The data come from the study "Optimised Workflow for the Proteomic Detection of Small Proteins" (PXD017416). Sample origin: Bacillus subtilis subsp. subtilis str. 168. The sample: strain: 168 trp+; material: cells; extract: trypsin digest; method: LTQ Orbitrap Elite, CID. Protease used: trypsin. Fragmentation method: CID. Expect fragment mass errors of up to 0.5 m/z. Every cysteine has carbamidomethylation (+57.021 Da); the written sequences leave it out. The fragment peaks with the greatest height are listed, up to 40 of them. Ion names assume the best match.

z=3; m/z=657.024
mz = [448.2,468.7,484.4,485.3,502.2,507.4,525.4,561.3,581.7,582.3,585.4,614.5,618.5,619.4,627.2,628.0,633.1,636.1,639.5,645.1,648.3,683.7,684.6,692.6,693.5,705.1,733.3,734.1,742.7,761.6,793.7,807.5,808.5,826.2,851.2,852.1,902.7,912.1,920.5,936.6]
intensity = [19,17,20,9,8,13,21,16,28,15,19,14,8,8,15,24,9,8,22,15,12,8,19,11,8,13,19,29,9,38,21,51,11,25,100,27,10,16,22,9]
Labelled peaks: 448.2: y4, 561.3: y5 +L, 807.5: y7 +DM, 920.5: y8 +L, 582.3: b5, 936.6: b9, 525.4: b10 2+ +I, 639.5: b12 2+ +LD, 705.1: b13 2+ +M, 761.6: b14 2+ +L, 826.2: b15 2+ +E, 912.1: b17 2+ or y17-H2O 2+, 808.5: y7 iso1
Candidate: KQEPVPSAVILDMLETAK - 0.90
Formula: C87H149N21O28S
Explained intensity: 36%
Bonds covered: 8 of 17
Protein match: Putative NAD(P)H nitroreductase YfhC (yfhC, O31571)
Protein's organism: Bacillus subtilis
Order not shown by the fragments: K1-V5, P6-V9, T16-K18